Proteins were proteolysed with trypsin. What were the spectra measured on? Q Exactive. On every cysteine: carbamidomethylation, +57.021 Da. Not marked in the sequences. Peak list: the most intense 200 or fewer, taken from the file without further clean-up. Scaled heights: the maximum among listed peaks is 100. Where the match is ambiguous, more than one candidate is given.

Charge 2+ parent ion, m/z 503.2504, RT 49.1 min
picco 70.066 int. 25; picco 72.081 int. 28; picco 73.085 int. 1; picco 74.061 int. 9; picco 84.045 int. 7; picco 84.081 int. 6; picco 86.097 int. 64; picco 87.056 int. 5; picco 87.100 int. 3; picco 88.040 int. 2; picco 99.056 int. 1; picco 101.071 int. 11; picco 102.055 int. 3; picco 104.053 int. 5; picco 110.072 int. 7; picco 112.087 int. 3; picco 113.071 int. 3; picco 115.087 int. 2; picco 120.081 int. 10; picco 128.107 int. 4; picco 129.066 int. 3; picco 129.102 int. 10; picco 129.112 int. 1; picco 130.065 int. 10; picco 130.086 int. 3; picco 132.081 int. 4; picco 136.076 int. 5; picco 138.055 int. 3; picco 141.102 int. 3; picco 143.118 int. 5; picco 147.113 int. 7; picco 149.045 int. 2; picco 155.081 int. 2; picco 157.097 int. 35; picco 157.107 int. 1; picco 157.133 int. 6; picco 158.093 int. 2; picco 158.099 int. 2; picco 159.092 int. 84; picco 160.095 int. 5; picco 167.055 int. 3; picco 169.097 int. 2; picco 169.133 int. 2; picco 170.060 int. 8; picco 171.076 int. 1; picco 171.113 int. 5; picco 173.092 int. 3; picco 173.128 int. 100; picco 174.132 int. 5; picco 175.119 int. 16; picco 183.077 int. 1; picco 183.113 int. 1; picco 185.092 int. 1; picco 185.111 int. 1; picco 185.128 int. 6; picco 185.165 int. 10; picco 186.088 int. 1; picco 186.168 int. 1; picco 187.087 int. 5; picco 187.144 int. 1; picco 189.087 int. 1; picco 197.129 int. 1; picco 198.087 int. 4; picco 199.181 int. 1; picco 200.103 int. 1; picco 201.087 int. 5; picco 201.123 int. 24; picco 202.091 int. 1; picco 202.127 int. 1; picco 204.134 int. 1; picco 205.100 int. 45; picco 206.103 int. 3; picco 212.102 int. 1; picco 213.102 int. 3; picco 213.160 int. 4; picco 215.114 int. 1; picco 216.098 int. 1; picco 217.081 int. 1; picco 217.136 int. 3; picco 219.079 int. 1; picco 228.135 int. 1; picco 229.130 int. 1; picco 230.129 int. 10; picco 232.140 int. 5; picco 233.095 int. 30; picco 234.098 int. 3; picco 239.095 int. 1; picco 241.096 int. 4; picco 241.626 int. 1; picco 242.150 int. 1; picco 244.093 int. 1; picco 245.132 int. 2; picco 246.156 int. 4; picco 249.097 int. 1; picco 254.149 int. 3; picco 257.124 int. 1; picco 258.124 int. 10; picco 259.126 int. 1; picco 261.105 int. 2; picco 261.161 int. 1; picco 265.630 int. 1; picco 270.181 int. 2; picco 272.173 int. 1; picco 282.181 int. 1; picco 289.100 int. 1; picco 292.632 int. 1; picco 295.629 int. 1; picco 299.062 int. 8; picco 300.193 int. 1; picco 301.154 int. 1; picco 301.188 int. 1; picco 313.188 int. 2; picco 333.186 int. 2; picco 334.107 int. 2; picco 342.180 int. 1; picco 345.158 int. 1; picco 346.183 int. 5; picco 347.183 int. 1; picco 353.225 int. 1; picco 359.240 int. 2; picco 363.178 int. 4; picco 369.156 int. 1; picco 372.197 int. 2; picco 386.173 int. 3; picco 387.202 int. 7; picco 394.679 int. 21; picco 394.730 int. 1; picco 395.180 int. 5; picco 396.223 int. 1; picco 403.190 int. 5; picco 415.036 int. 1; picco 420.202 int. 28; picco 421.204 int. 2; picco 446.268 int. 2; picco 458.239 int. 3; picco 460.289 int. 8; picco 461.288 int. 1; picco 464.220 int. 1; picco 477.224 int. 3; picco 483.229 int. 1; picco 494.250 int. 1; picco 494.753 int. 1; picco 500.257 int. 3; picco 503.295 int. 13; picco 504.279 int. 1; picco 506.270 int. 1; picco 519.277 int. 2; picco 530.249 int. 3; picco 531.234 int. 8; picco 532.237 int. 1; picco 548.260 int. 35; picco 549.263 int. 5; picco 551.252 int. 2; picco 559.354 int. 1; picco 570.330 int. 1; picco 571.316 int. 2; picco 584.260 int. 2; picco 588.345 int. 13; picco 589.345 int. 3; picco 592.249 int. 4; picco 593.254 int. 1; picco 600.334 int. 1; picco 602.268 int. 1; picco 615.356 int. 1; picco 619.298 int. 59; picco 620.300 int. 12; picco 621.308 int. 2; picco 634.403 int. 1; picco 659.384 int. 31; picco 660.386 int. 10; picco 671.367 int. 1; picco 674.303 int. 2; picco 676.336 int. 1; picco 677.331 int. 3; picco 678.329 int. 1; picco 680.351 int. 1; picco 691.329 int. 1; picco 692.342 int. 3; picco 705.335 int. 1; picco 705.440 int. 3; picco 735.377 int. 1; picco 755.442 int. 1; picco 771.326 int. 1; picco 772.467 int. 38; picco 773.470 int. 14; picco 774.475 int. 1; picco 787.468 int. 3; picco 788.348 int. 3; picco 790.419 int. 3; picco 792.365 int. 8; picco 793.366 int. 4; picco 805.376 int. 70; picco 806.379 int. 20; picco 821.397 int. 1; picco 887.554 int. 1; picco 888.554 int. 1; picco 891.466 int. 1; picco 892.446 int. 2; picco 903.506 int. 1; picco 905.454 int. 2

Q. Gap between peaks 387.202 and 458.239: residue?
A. The gap amounts to 71.037; the matching residue is alanine (A) at residue mass 71.037.

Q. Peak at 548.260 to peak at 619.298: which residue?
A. A residue mass of 71.037, that of alanine (A), matches the observed gap of 71.038.

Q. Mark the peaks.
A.
173.13 → a2
159.09 → immonium W
805.38 → y7
86.10 → immonium L/I
619.30 → y6
548.26 → y5
420.20 → y4
201.12 → b2
394.68 → y7-NH3^2
806.38 → y7+i
175.12 → y1
620.30 → y6+i
101.07 → immonium Q
230.13 → int. WA-CO
258.12 → int. WA
531.23 → y5-NH3
84.05 → immonium Q-NH3
387.20 → b3
174.13 → a2+i
549.26 → y5+i
232.14 → y2
104.05 → immonium M
403.19 → y7^2
395.18 → y7-NH3^2+i
160.10 → immonium W+i
363.18 → y3
788.35 → y7-NH3
458.24 → b4
87.10 → immonium L/I+i
112.09 → immonium R-NH3
421.20 → y4+i
158.09 → y1-NH3
621.31 → y6+2i
157.11 → y1-H2O
532.24 → y5-NH3+i
183.11 → b2-H2O
494.25 → parent-H2O^2
200.10 → int. AQ
215.11 → y2-NH3
602.27 → y6-NH3
494.75 → parent-H2O^2+i
202.13 → b2+i
257.12 → int. AQG
259.13 → int. WA+i
186.09 → int. QG

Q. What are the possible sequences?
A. SLWAQGMGR
Reliability: confident
Further peaks fit a co-eluting peptide: TMLAQTLAR/2 at m/z 502.78, with b2 233.10, y2 246.16, y3 359.24, y4 460.29, y5 588.35, y6 659.38, y7 772.47, y8 903.51